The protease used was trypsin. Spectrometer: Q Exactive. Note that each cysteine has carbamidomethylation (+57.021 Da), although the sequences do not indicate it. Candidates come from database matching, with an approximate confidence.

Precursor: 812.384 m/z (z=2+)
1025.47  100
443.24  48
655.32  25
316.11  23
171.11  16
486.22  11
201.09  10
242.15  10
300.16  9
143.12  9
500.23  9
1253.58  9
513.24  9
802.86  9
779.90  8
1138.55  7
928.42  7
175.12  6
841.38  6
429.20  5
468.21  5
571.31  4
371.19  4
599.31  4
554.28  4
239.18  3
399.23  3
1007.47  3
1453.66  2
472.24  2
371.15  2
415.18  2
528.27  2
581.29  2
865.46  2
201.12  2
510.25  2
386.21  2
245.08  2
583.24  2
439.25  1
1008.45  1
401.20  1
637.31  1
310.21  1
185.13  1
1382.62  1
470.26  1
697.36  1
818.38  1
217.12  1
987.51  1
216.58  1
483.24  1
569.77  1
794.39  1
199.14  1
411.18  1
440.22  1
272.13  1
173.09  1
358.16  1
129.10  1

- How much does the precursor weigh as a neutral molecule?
  1622.753 Da; that is (m/z − 1.00728) times 2.

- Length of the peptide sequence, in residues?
  Number of residues: 17.

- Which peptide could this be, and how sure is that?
  #1 AVAEDLPSGEPDGPGGR, 99%

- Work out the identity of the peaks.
  m/z 143.12: a2
m/z 171.11: b2
m/z 173.09: internal AE-CO
m/z 175.12: y1
m/z 201.09: internal AE
m/z 242.15: b3
m/z 245.08: internal ED
m/z 300.16: internal VAE
m/z 316.11: internal AED
m/z 358.16: internal EDL
m/z 371.19: b4
m/z 386.21: y4
m/z 415.18: internal VAED
m/z 429.20: internal AEDL
m/z 443.24: y5
m/z 468.21: b5-H2O
m/z 486.22: b5
m/z 513.24: y11^2
m/z 569.77: y12^2
m/z 571.31: a6
m/z 581.29: b6-H2O
m/z 583.24: internal PSGEPD
m/z 599.31: b6
m/z 637.31: y7-H2O
m/z 655.32: y7
m/z 841.38: y9
m/z 928.42: y10
m/z 1007.47: y11-H2O
m/z 1008.45: y11-NH3
m/z 1025.47: y11
m/z 1138.55: y12
m/z 1253.58: y13
m/z 1382.62: y14
m/z 1453.66: y15

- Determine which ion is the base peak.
  It is y11 at m/z 1025.47: the last 11 residues (PSGEPDGPGGR), charge 1+.

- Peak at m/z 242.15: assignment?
  The ion b3 accounts for m/z 242.15: the first 3 residues (AVA), charge 1+.

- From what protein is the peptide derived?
  Nicotinate-nucleotide pyrophosphorylase [carboxylating] (nadC, Q0RB91), residues 60 to 76.

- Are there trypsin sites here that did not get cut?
  No.